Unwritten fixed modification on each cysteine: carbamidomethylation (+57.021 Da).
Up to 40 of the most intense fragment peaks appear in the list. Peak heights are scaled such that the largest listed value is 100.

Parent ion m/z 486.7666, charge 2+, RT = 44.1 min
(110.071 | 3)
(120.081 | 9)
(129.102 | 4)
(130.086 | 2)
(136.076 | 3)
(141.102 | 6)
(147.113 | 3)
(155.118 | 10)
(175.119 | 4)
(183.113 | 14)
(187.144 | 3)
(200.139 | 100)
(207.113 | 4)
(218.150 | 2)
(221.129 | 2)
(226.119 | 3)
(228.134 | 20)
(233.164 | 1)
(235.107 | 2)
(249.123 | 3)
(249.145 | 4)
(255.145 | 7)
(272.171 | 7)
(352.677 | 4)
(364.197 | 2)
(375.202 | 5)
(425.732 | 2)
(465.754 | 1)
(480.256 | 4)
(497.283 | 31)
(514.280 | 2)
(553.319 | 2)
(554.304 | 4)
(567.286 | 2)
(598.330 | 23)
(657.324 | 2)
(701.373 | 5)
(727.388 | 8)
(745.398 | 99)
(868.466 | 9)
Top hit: NIFTPQPR
P(correct): 0.99
Mods: none | Share of listed intensity explained: 78% | From protein: Cytochrome b-c1 complex subunit 10, fungi (A0A0F7SWP1) | Position in protein: 4-11 | Taxon: Phaffia rhodozyma | Order not shown by the fragments: N1-I2, P5-Q6
Fragment matches: {"F immonium": 120.081, "y1": 175.119, "a2": 200.139, "internal FT-CO": 221.129, "internal PQ": 226.119, "b2": 228.134, "internal FT": 249.123, "y4 2+": 249.145, "y2-NH3": 255.145, "y2": 272.171, "y6-H2O 2+": 364.197, "b3": 375.202, "y4-NH3": 480.256, "y4": 497.283, "y5": 598.330, "y6-H2O": 727.388, "y6": 745.398}

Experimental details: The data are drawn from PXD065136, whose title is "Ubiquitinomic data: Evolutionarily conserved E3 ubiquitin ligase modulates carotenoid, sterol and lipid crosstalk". Derived from Phaffia rhodozyma. Sample details: strain: CBS 6938; genotype: wild type; material: cells; time: 12 h culture; extract: K-ε-GG ubiquitin remnant peptide enrichment. Proteins were cut into peptides with trypsin. Acquired on Q Exactive HF-X with HCD.